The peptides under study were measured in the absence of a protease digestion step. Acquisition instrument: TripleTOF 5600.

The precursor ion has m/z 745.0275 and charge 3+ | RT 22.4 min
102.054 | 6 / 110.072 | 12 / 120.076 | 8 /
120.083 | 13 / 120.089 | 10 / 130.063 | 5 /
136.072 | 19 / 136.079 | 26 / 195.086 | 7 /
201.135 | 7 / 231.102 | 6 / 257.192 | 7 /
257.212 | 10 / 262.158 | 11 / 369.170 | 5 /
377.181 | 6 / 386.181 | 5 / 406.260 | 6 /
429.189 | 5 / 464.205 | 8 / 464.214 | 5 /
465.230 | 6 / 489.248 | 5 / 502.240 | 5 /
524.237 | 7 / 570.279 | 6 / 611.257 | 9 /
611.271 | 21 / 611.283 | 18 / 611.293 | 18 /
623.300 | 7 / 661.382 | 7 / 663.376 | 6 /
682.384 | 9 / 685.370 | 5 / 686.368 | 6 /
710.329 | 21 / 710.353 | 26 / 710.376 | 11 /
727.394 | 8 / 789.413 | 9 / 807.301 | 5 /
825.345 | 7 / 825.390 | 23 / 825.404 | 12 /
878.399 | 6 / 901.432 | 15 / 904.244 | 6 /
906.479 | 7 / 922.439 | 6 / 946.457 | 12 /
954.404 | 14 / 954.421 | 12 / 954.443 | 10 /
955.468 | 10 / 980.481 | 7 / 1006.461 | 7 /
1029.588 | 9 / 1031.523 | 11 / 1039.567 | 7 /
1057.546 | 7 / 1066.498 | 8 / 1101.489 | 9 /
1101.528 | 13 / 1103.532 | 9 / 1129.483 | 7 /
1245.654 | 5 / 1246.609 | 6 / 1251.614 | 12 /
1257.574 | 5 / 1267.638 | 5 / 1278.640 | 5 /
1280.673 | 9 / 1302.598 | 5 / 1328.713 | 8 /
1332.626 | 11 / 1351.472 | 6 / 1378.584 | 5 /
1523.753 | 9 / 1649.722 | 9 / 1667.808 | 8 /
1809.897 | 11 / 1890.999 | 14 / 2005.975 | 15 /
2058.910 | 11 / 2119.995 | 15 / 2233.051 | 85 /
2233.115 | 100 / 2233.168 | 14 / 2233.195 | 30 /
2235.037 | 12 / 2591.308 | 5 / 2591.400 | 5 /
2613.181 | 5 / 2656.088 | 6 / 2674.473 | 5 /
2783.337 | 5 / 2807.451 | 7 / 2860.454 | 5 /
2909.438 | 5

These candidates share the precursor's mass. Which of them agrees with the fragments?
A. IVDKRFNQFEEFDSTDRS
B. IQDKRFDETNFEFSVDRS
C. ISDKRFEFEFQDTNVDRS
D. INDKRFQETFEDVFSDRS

D, sequence INDKRFQETFEDVFSDRS.

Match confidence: very strong
Labelled peaks: {"y2": 262.158, "y3": 377.181, "y4": 464.214, "y5": 611.283, "y6": 710.353, "y7": 825.390, "y8": 954.421, "y9": 1101.489, "y16": 2005.975, "y17": 2119.995, "b8": 1031.523, "b12": 1523.753, "prec": 2233.051, "imm E": 102.054, "imm F": 120.083}